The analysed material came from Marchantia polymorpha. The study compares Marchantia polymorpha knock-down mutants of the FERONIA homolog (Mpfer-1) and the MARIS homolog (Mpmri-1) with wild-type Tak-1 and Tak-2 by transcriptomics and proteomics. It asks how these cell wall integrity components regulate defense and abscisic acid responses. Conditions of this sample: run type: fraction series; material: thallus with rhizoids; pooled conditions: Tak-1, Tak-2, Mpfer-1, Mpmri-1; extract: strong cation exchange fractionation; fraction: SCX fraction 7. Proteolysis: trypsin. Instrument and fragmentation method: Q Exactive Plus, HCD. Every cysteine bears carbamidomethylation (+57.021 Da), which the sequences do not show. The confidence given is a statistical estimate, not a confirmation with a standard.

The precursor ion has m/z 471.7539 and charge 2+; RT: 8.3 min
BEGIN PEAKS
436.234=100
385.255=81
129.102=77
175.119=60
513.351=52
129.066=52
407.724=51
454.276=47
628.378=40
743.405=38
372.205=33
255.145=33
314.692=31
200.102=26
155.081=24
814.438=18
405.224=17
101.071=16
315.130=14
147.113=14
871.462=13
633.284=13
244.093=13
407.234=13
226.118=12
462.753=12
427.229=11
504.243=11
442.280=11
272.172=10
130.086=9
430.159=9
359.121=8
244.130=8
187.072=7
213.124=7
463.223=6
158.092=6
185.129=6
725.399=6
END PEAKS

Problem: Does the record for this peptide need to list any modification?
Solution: No, there is none to report.

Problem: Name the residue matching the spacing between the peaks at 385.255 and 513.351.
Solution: With a residue mass of 128.095, lysine (K) matches the gap of 128.096.

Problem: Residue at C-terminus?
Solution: It is arginine (R).

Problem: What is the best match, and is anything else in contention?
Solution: AGADDKPLR (confident)

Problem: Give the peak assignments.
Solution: a2 (101.071) | b2 (129.066) | y1-NH3 (158.092) | y1 (175.119) | internal-AD (187.072) | b3 (200.102) | internal-GAD (244.093) | internal-DK (244.130) | y5++ (314.692) | b4 (315.130) | internal-GADD (359.121) | y6++ (372.205) | y3 (385.255) | y7++ (407.724) | y8-H2O++ (427.229) | b5 (430.159) | y8++ (436.234) | precursor-H2O++ (462.753) | y4 (513.351) | y5 (628.378) | y6-H2O (725.399) | y6 (743.405) | y7 (814.438) | y8 (871.462)